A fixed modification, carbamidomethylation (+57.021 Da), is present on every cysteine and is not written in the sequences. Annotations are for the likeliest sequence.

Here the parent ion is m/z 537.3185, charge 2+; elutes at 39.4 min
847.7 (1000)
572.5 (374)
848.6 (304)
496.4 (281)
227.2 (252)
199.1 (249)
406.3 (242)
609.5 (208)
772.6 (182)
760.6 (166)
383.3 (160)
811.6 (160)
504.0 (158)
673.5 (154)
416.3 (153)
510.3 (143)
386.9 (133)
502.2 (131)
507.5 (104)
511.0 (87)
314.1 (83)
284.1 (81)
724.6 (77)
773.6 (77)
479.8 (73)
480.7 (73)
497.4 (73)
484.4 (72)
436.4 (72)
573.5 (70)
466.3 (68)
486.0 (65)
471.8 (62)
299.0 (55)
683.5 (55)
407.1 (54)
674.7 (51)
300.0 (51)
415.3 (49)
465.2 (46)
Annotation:
199.1,a2
227.2,b2
314.1,b3
383.3,b4-H2O
416.3,y3
484.4,b5-H2O
502.2,b5
572.5,y5
573.5,y5 iso1
673.5,y6
674.7,y6 iso1
760.6,y7
847.7,y8
848.6,y8 iso1
Possible identities:
1. ILSSTGVQIR (confidence 0.99)
PTMs: none; Molecular formula: C46H84N14O15; Monoisotopic mass: 1072.6241 Da; Precursor error: -1.5 ppm; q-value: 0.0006; Protein: Ovomucin, alpha subunit (OVOA, A0A8V1A1T7); Location: 500-509; Residues the ladder does not order: G6-V7, Q8-R10

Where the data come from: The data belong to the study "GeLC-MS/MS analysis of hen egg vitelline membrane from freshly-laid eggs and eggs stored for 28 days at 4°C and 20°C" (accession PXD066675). The sample was obtained from Gallus gallus. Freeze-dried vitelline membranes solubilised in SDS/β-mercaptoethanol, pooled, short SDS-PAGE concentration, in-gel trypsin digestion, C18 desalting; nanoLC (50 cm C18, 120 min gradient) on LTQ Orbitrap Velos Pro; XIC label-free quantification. The sample: strain: Lohmann Tradition laying hens; material: egg vitelline membrane; time: 28 days storage; treatment: storage at 4 °C. Digestion: trypsin. Analysis was carried out on LTQ Orbitrap Velos. Low-resolution MS/MS; allow 0.5 m/z on fragment masses.